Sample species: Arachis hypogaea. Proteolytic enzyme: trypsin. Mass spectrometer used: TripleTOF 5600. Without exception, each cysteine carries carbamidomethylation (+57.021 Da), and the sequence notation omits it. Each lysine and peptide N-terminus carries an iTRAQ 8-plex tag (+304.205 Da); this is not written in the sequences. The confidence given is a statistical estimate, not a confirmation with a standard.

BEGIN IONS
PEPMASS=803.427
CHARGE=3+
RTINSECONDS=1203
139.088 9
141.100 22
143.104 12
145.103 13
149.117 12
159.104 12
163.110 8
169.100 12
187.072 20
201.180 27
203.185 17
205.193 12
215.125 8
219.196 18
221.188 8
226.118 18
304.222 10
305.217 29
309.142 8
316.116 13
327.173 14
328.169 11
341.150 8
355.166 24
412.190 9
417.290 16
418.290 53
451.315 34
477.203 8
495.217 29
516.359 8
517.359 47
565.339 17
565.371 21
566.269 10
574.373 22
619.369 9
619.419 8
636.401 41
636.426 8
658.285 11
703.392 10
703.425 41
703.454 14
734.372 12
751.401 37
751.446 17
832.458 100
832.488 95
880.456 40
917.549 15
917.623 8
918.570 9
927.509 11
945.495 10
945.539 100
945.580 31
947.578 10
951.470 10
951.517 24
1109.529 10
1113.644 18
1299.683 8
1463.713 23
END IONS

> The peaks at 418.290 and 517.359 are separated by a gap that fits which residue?
gap=99.069; residue=valine (V); residue mass=99.068

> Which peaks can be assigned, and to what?
451.315 -> y1 +K, 565.371 -> y2 +N, 636.401 -> y3 +A, 880.456 -> y5 +ED, 951.517 -> y6 +A, 1463.713 -> y12, 418.290 -> b1 +I, 517.359 -> b2 +V, 574.373 -> b3 +G, 703.425 -> b4 +E, 832.458 -> b5 +E, 945.539 -> b6 +I, 1113.644 -> b8 +PA, 1299.683 -> b10 +GE, 619.369 -> y3-NH3, 917.549 -> a6, 226.118 -> internal-PAG

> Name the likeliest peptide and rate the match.
IVGEEIPAGEGTAEDANK
Est. probability: 99%

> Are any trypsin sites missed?
Zero missed sites.

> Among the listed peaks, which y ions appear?
y1, y2, y3, y5, y6 and y12.